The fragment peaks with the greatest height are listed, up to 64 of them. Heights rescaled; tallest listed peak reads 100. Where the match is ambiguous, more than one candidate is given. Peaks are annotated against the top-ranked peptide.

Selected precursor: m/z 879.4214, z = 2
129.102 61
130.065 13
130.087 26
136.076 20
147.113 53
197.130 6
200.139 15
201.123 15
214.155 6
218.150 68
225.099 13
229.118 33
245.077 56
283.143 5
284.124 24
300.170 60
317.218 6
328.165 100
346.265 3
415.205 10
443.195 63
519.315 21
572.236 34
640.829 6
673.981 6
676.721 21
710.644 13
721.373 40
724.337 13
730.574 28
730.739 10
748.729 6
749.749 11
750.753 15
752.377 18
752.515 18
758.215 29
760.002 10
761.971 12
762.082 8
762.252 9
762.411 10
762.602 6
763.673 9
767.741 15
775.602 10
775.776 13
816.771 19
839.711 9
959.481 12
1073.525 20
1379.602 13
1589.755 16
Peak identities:
y1-H2O: 129.102
y1-NH3: 130.087
y1: 147.113
y2-H2O: 200.139
y2-NH3: 201.123
y2: 218.150
HS internal: 225.099
LD internal: 229.118
DE internal: 245.077
a2: 300.170
y3: 317.218
b2: 328.165
b3: 443.195
y5: 519.315
b4: 572.236
y7: 721.373
y9: 959.481
y10: 1073.525
Candidate: (fo)-WLDELNTHSDTTVAK
Match confidence: 90%
PTMs: formylation on the N-terminus
Calculated mass: 1756.8268 Da
Mass error: +0.8 ppm
Share of listed intensity explained: 61%
Cleavages seen: 10 of 14
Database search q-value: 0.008
Species: Arabidopsis thaliana
Measured neutral mass: 1756.828 Da

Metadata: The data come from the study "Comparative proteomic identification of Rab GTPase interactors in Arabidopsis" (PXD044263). The sample comes from Arabidopsis thaliana. Sample details: strain: Col-0; material: roots; treatment: naphthyl acetic acid; dose: 5 µM; time: 3 days after treatment (17 days growth); medium: 0.3x Murashige and Skoog, 1% sucrose, liquid; extract: anti-GFP co-immunoprecipitation of crosslinked microsomes. Proteins were digested with trypsin. These spectra were measured on Q Exactive.